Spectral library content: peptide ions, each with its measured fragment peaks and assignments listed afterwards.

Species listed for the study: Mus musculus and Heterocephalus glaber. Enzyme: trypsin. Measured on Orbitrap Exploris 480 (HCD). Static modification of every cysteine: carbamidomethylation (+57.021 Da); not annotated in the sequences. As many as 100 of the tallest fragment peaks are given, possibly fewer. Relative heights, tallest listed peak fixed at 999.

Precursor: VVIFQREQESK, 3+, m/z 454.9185
<pre>
mass=110.071, height=60
mass=120.081, height=208 immonium F
mass=127.642, height=37
mass=129.102, height=469 y1-H2O
mass=130.087, height=93 y1-NH3
mass=136.076, height=239
mass=136.088, height=37
mass=143.119, height=37
mass=147.113, height=187 y1
mass=171.114, height=70
mass=171.149, height=723 a2
mass=175.119, height=61
mass=185.165, height=115
mass=198.012, height=40
mass=198.913, height=39
mass=199.145, height=243 b2
mass=216.135, height=72 y2-H2O
mass=227.929, height=263
mass=227.961, height=206
mass=229.424, height=41
mass=233.164, height=120
mass=234.145, height=290 y2
mass=249.160, height=102
mass=262.152, height=57
mass=345.177, height=80 y3-H2O
mass=353.712, height=37
mass=374.828, height=39
mass=388.706, height=44
mass=390.167, height=49
mass=407.196, height=47
mass=424.263, height=44
mass=452.730, height=135 y7²⁺
mass=517.756, height=94
mass=526.263, height=666 y8²⁺
mass=545.324, height=57 int(IFQR)
mass=573.799, height=91 y9-H2O²⁺
mass=582.804, height=999 y9²⁺
mass=632.340, height=175 y10²⁺
mass=634.317, height=291
mass=650.360, height=85
mass=666.287, height=150
mass=671.311, height=65
mass=674.358, height=75
mass=681.342, height=61
mass=737.396, height=66
mass=747.401, height=49
mass=776.392, height=113 y6
mass=790.381, height=64
mass=794.413, height=250
mass=795.406, height=147
mass=802.430, height=60
mass=818.387, height=148
mass=887.426, height=104 y7-NH3
mass=903.474, height=120
mass=904.452, height=299 y7
mass=905.435, height=156
mass=931.461, height=246
mass=990.512, height=57
mass=1018.506, height=124
mass=1030.543, height=106
mass=1033.517, height=47 y8-H2O
mass=1034.502, height=74 y8-NH3
mass=1036.503, height=86
mass=1051.520, height=299 y8
</pre>
How sure: 99%

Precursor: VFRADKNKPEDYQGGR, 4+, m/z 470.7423
<pre>
mass=120.082, height=65 immonium F
mass=129.102, height=330
mass=136.076, height=863 immonium Y
mass=145.713, height=55
mass=146.080, height=60
mass=158.092, height=76 y1-NH3
mass=175.120, height=163 y1
mass=184.790, height=73
mass=199.109, height=75 int(PE-CO)
mass=215.115, height=87 y2-NH3
mass=227.104, height=118 int(PE)
mass=227.944, height=710
mass=232.139, height=77 y2
mass=237.124, height=138
mass=248.026, height=62
mass=249.159, height=144
mass=272.137, height=72 y3-NH3
mass=289.162, height=999 y3
mass=342.130, height=155 int(PED)
mass=383.162, height=70
mass=400.193, height=580 y4-NH3
mass=417.220, height=409 y4
mass=422.225, height=133
mass=430.746, height=81
mass=434.223, height=108 b11³⁺
mass=434.560, height=113 b11³⁺ M+1
mass=461.205, height=97 y8²⁺
mass=473.574, height=99
mass=473.910, height=106
mass=479.250, height=288
mass=480.270, height=97 b8²⁺
mass=480.779, height=114
mass=490.243, height=103 int(FRAD)
mass=513.772, height=89
mass=544.796, height=86
mass=545.251, height=89
mass=558.289, height=69
mass=563.262, height=77 y5-NH3
mass=567.290, height=149
mass=577.287, height=96
mass=580.283, height=178 y5
mass=583.286, height=88
mass=588.623, height=287
mass=589.306, height=322 b5
mass=593.328, height=146 b10²⁺
mass=593.822, height=154
mass=594.300, height=462 y15³⁺
mass=601.307, height=133
mass=618.334, height=106
mass=630.316, height=112
mass=641.824, height=109 b11-H2O²⁺
mass=642.835, height=114
mass=650.838, height=318 b11²⁺
mass=651.333, height=370
mass=676.350, height=82
mass=695.311, height=116 y6
mass=732.372, height=274 b12²⁺
mass=740.863, height=107
mass=831.438, height=100 b7
mass=904.380, height=105 y8-NH3
mass=921.407, height=197 y8
mass=959.544, height=110 b8
mass=1188.055, height=70
</pre>
How sure: 99%

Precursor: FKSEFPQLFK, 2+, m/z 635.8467
<pre>
mass=110.071, height=58
mass=120.081, height=242 immonium F
mass=120.090, height=27
mass=126.079, height=41
mass=129.102, height=999 y1-H2O
mass=130.086, height=32 y1-NH3
mass=136.076, height=52
mass=147.113, height=106 y1
mass=167.081, height=28
mass=175.121, height=44
mass=201.949, height=29
mass=217.081, height=27 int(SE)
mass=226.120, height=130 int(PQ)
mass=227.920, height=73
mass=227.952, height=408
mass=231.151, height=38
mass=259.145, height=46 b2-NH3
mass=260.196, height=39
mass=276.171, height=179 b2
mass=294.182, height=114 y2
mass=339.202, height=95 int(PQL)
mass=364.154, height=41
mass=366.237, height=29
mass=373.181, height=43
mass=376.187, height=78
mass=386.505, height=32
mass=407.265, height=107 y3
mass=458.287, height=36
mass=486.276, height=72 int(FPQL)
mass=553.802, height=29 y9-NH3²⁺
mass=562.312, height=145 y9²⁺
mass=589.271, height=38
mass=598.349, height=32
mass=632.378, height=356 y5
mass=702.354, height=70
mass=747.438, height=48
mass=779.455, height=129 y6
mass=830.442, height=48
mass=849.426, height=41
mass=864.425, height=68 b7
mass=908.488, height=68 y7
mass=977.515, height=65 b8
mass=995.522, height=606 y8
mass=1191.639, height=33
</pre>
How sure: 99%

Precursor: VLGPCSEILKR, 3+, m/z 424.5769
<pre>
mass=120.081, height=145
mass=127.087, height=350 int(GP-CO)
mass=129.103, height=59
mass=133.043, height=123 immonium C(cam)
mass=143.118, height=49 int(LG-CO)
mass=155.081, height=176 int(GP)
mass=171.112, height=35 int(LG)
mass=172.108, height=55
mass=174.142, height=40
mass=175.118, height=269 y1
mass=185.165, height=748 a2
mass=213.160, height=231 b2
mass=227.921, height=120
mass=227.954, height=369
mass=230.095, height=64 int(PC-CO)
mass=233.166, height=99
mass=258.090, height=82 int(PC)
mass=287.119, height=73
mass=303.214, height=104 y2
mass=311.134, height=57
mass=315.112, height=163 int(GPC)
mass=334.851, height=61 y8³⁺
mass=335.186, height=69 y8³⁺ M+1
mass=416.301, height=184 y3
mass=453.247, height=209 y7²⁺
mass=459.261, height=55
mass=475.767, height=42
mass=501.774, height=791 y8²⁺
mass=502.771, height=69
mass=512.772, height=56
mass=513.261, height=40
mass=529.381, height=237 y4
mass=530.286, height=999 y9²⁺
mass=586.831, height=113 y10²⁺
mass=588.309, height=269
mass=635.387, height=65
mass=658.424, height=251 y5
mass=678.361, height=55
mass=727.440, height=93 y6-H2O
mass=735.379, height=131
mass=745.456, height=900 y6
mass=814.466, height=43
mass=888.457, height=51 y7-NH3
mass=905.488, height=809 y7
mass=1002.541, height=68 y8
mass=1059.568, height=56 y9
</pre>
How sure: 99%

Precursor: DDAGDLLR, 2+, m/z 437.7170
<pre>
mass=151.642, height=82
mass=170.267, height=83
mass=185.057, height=170
mass=203.066, height=169 a2
mass=227.944, height=999
mass=231.061, height=151 b2
mass=401.289, height=189 y3
mass=516.316, height=128 y4
mass=541.344, height=85
mass=573.335, height=485 y5
mass=644.375, height=318 y6
</pre>
How sure: 99%